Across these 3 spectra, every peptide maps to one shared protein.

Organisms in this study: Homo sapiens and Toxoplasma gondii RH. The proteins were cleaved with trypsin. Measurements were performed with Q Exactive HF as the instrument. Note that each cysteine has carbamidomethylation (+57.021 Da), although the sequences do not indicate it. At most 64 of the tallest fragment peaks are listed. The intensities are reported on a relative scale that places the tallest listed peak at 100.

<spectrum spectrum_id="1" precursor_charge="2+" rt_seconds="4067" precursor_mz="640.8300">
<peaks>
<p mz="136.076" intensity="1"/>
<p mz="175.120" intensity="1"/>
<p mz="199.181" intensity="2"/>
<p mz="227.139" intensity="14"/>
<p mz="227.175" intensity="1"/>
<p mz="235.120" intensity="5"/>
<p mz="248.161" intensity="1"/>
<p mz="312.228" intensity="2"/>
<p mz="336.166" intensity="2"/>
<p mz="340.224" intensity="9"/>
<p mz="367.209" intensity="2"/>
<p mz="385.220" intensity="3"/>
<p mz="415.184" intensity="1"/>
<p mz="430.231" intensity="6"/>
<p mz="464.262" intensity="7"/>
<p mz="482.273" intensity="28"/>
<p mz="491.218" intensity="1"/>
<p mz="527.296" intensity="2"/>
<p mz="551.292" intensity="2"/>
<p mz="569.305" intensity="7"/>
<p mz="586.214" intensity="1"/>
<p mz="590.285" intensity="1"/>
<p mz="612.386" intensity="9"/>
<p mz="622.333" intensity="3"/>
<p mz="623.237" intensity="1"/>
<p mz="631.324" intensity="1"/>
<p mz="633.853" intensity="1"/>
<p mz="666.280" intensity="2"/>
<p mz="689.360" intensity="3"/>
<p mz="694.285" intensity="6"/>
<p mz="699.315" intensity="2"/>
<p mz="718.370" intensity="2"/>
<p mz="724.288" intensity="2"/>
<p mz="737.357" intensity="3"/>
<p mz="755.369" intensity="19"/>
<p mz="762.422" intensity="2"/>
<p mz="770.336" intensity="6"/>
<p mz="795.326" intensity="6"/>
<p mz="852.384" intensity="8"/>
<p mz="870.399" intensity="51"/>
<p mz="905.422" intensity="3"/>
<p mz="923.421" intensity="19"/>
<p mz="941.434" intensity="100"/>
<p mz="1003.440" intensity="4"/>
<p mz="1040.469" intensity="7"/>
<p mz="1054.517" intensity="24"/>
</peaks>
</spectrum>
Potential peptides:
1. (ac)-ALLADDASPHTK (confidence 0.99)
Explained peaks:
941.434: y9+
870.399: y8+
482.273: y4+
1054.517: y10+
923.421: y9-H2O+
755.369: y7+
227.139: b2+
340.224: b3+
852.384: y8-H2O+
464.262: y4-H2O+
569.305: y5+
235.120: int PH
622.333: y6-H2O+
737.357: y7-H2O+
385.220: y3+
199.181: int LL-CO
336.166: int PHT
367.209: y3-H2O+
551.292: y5-H2O+
312.228: a3+
248.161: y2+
415.184: int LADD
227.175: int LL

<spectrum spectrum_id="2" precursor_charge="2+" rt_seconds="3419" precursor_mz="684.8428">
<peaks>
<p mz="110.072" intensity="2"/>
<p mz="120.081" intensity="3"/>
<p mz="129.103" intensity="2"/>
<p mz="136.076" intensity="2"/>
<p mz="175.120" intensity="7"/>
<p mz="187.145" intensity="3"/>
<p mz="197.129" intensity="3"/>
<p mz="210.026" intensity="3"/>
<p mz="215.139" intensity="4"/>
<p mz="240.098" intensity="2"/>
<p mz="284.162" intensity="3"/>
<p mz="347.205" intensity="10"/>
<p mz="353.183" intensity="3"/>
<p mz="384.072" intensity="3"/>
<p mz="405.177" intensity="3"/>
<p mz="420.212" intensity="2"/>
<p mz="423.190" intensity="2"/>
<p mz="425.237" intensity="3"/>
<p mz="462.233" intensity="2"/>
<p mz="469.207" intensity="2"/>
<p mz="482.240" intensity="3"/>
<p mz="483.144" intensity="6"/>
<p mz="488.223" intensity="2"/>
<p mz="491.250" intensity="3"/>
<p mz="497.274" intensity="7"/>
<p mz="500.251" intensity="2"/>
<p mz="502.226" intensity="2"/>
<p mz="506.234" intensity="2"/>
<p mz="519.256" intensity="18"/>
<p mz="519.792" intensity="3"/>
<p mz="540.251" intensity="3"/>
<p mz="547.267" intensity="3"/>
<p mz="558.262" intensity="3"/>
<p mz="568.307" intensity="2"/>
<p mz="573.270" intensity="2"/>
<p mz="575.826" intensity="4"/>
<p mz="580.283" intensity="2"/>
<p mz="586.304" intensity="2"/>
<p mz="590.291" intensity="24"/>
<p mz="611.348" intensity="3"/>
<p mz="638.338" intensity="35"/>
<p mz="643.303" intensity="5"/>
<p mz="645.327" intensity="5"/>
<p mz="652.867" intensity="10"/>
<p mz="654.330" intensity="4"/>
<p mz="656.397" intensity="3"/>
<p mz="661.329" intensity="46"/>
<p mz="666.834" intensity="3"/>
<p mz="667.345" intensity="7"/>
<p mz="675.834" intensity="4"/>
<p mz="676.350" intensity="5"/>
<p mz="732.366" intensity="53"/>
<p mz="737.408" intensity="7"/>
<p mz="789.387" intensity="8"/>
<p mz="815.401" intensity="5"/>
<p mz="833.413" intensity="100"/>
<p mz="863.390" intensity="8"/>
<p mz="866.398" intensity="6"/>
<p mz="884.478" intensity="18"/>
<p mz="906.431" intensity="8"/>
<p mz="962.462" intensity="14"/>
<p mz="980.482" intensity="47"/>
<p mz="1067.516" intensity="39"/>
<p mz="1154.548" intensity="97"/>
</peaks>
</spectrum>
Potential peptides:
1. LTSSFTAAAGDATR (confidence 0.99)
Explained peaks:
833.413: y9+
1154.548: y12+
732.366: y8+
980.482: y10+
661.329: y7+
1067.516: y11+
590.291: y6+
519.256: y5+
347.205: y3+
175.120: y1+
815.401: y9-H2O+
215.139: b2+
675.834: prec-H2O++
120.081: imm. F
187.145: a2+
284.162: b3-H2O+
197.129: b2-H2O+
462.233: y4+
502.226: y5-NH3+
573.270: y6-NH3+
423.190: int TSSF

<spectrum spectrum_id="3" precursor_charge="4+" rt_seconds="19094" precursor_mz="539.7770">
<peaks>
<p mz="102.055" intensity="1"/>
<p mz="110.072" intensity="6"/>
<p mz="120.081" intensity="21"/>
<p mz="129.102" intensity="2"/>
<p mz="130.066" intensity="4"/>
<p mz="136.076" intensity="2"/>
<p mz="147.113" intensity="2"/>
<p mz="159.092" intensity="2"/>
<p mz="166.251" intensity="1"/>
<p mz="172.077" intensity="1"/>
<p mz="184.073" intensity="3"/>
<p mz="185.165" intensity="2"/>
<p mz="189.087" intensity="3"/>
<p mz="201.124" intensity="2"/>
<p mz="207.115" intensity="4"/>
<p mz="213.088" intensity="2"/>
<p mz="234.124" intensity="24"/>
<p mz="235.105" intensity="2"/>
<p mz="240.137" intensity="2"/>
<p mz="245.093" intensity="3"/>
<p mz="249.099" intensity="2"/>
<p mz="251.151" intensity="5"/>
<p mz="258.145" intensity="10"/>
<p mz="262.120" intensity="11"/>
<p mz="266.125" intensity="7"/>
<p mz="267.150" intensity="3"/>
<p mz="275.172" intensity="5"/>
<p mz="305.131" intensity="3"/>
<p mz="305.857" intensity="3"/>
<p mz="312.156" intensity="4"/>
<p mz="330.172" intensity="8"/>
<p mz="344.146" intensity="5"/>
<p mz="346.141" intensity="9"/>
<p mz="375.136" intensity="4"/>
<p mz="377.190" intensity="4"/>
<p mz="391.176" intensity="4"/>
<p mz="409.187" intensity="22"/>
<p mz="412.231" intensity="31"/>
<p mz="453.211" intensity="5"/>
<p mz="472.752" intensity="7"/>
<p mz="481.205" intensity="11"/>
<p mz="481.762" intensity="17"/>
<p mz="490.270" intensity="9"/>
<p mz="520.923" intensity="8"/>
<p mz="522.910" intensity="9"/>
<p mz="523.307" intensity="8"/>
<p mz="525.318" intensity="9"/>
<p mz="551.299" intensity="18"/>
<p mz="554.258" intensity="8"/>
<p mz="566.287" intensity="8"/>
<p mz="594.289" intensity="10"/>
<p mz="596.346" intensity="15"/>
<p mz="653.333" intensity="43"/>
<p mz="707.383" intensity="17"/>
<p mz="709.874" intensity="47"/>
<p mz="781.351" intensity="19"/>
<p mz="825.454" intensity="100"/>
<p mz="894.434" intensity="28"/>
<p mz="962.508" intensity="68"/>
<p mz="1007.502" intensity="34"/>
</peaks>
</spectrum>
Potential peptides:
1. NFFSELLDDLHTQAIHQK (confidence 0.99)
Explained peaks:
825.454: y7+
962.508: y8+
709.874: y12++
653.333: y11++
412.231: y3+
234.124: a2+
409.187: b3+
120.081: imm. F
481.762: y8++
707.383: y6-NH3+
596.346: y5+
481.205: int DDLH
262.120: b2+
258.145: y2-NH3+
525.318: y4+
266.125: int HQ
472.752: y8-H2O++
110.072: imm. H
275.172: y2+
251.151: int LH
344.146: int LDD
391.176: b3-H2O+
245.093: b2-NH3+
129.102: y1-H2O+
147.113: y1+
102.055: imm. E

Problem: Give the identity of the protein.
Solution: Protein SEY1 homolog (BN1205_100080, A0A125YGV4, Toxoplasma gondii).

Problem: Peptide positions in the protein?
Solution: ALLADDASPHTK (2-13), LTSSFTAAAGDATR (408-421), NFFSELLDDLHTQAIHQK (704-721).

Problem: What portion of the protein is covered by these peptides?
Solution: 5%, that is 44 of 893 residues.